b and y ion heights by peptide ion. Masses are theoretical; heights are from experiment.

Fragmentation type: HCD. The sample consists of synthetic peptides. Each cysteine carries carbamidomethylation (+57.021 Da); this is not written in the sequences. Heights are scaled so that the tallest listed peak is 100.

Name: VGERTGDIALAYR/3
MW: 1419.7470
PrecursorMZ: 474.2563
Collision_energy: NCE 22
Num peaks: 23
157.097 3 b2
175.119 4 y1
261.655 21 y4^2+
297.174 10 y5^2+
338.182 17 y2
353.716 4 y6^2+
358.172 19 b7^2+
409.219 81 y3
414.714 23 b8^2+
442.241 2 b4
450.233 28 b9^2+
506.775 8 b10^2+
522.303 100 y4
542.293 1 b11^2+
568.315 2 y10^2+
593.341 60 y5
600.310 1 b6
632.836 16 y11^2+
661.347 75 y12^2+
706.425 4 y6
715.337 50 b7
828.421 37 b8
899.458 42 b9

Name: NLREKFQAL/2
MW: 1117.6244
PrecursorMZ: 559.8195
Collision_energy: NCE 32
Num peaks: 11
132.102 54 y1
203.139 44 y2
228.134 20 b2
384.235 39 b3
394.724 29 b6^2+
458.754 41 b7^2+
494.272 76 b8^2+
513.278 51 b4
641.373 100 b5
788.441 67 b6
916.500 48 b7

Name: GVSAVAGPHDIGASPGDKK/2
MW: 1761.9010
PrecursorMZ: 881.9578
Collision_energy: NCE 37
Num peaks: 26
147.113 14 y1
157.097 31 b2
244.129 46 b3
275.208 64 y2
315.166 57 b4
390.235 12 y3
414.235 12 b5
544.309 100 y5
562.788 20 y11^2+
611.315 13 y12^2+
631.341 48 y6
639.826 14 y13^2+
675.344 17 y14^2+
759.400 42 y8
760.397 14 y16^2+
776.405 15 b9
872.484 39 y9
891.432 33 b10
987.511 29 y10
1061.537 13 b12
1124.569 30 y11
1132.575 18 b13
1219.607 32 b14
1221.622 33 y12
1278.644 33 y13
1349.681 49 y14

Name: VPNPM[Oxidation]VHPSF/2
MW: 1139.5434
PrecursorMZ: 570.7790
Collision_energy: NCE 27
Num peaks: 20
166.086 3 y1
197.128 9 b2
253.118 3 y2
311.171 10 b3
350.171 40 y3
396.197 3 b7^2+
415.697 9 y7^2+
444.723 2 b8^2+
472.718 8 y8^2+
487.230 4 y4
488.239 12 b9^2+
521.245 100 y9^2+
555.260 3 b5
586.298 2 y5
654.328 3 b6
733.334 2 y6
791.387 28 b7
830.387 47 y7
944.429 21 y8
1041.482 7 y9

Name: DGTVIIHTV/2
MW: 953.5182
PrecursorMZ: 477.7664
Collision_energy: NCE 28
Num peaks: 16
110.071 9 Imm-H
118.086 2 y1
173.056 14 b2
219.134 14 y2
274.103 50 b3
291.684 2 y5^2+
341.218 6 y6^2+
356.193 59 y3
373.172 12 b4
391.742 1 y7^2+
419.227 4 b8^2+
469.277 49 y4
486.256 3 b5
582.361 100 y5
681.429 49 y6
782.477 5 y7

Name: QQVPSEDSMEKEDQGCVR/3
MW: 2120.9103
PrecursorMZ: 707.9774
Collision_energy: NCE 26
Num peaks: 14
257.124 10 b2
356.193 7 b3
491.239 2 y4
496.235 2 y8^2+
619.298 5 y5
669.792 5 y11^2+
727.306 3 y12^2+
734.325 3 y6
791.827 4 y13^2+
835.343 11 y14^2+
863.368 3 y7
883.870 100 y15^2+
933.404 21 y16^2+
991.463 1 y8

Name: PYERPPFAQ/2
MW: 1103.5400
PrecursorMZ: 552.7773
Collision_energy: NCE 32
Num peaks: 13
147.076 34 y1
218.114 21 y2
261.123 11 b2
390.166 5 b3
444.224 14 b7^2+
479.743 7 b8^2+
546.267 17 b4
559.287 19 y5
715.389 16 y6
844.431 58 y7
887.441 26 b7
958.478 37 b8
1007.495 100 y8